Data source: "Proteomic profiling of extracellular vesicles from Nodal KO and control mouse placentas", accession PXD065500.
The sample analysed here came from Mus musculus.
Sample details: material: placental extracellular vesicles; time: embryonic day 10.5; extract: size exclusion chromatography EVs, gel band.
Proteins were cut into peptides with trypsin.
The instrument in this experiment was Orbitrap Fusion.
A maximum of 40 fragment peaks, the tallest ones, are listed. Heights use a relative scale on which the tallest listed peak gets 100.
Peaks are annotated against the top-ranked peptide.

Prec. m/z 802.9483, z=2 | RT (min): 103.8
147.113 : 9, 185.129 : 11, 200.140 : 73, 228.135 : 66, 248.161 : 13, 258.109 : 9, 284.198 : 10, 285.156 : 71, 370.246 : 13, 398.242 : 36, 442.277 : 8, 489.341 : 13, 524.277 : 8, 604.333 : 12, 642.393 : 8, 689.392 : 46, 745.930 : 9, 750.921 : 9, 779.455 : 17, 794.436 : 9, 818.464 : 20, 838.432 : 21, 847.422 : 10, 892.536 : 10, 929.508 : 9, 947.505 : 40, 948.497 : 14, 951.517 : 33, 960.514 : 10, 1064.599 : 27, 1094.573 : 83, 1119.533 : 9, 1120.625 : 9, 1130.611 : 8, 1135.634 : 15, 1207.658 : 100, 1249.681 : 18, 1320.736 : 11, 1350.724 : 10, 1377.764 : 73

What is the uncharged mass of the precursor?
Subtract 1.00728 from the m/z and multiply the result by 2: 1603.882 Da.

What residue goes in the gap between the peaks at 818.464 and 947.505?
Peak-to-peak difference 129.041; matches glutamate (E), residue mass 129.043.

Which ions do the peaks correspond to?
{"147.113": "y1+", "248.161": "y2+", "489.341": "y4+", "818.464": "y7+", "947.505": "y8+", "1094.573": "y9+", "1207.658": "y10+", "604.333": "y10++", "1320.736": "y11+", "1377.764": "y12+", "745.930": "y13++", "228.135": "b2+", "285.156": "b3+", "398.242": "b4+", "200.140": "a2+", "370.246": "a4+", "794.436": "precursor-NH3++", "284.198": "IGI internal", "948.497": "y8+ 13C"}

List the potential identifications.
NIGILFEEAEKLTK
Match probability: 99%

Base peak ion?
Peak at m/z 1207.658, assigned y10+: the last 10 residues (LFEEAEKLTK), charge 1+.

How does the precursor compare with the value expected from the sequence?
m/z (calc) = 802.9483; error = 0.0 ppm.

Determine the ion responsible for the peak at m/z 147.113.
m/z 147.113 is assigned as y1+, that is, the last residue (K), charge 1+.

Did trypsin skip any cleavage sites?
Missed sites: 1, after K11.